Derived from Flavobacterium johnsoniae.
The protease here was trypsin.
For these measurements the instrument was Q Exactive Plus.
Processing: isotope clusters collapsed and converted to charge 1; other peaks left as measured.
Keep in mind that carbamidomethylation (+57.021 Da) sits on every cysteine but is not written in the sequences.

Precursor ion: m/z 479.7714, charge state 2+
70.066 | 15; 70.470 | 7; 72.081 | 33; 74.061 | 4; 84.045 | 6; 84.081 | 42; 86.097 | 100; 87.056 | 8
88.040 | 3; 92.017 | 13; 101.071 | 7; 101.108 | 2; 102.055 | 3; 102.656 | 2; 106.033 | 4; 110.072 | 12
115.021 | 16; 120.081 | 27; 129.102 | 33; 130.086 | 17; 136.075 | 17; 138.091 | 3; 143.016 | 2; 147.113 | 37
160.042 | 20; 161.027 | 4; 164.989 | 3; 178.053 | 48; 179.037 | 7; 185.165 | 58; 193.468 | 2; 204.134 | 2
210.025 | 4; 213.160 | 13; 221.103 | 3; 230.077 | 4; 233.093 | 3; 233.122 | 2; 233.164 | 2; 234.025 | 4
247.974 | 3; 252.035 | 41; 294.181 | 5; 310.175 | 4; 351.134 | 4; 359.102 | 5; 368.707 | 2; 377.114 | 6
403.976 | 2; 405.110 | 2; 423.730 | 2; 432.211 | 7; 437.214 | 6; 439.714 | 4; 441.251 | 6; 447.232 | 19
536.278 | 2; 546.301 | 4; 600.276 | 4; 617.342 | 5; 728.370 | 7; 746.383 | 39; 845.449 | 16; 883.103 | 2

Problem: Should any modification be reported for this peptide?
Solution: No modifications to list.

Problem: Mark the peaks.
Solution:
mz,ion
147.113,y1
310.175,y2
447.232,y3
546.301,y4
617.342,y5
746.383,y6
845.449,y7
213.160,b2
129.102,y1-H2O
130.086,y1-NH3
728.370,y6-H2O
185.165,a2
437.214,internal-EAVH
72.081,immonium V
84.045,immonium E-H2O
84.081,immonium K-NH3
86.097,immonium L/I
101.108,immonium K
102.055,immonium E
110.072,immonium H
136.075,immonium Y

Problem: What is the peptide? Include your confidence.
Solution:
- IVEAVHYK [99%]

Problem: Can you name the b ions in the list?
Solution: b2.

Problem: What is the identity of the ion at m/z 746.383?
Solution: The peak at m/z 746.383 comes from y6, that is, the last 6 residues (EAVHYK), charge 1+.

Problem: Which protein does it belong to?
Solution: DUF4476 domain-containing protein (SAMN05444388_11121, A0A1M5T7S6), residues 45 to 52.

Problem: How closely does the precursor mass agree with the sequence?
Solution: Using the theoretical m/z of 479.7715, one obtains an error of -0.1 ppm.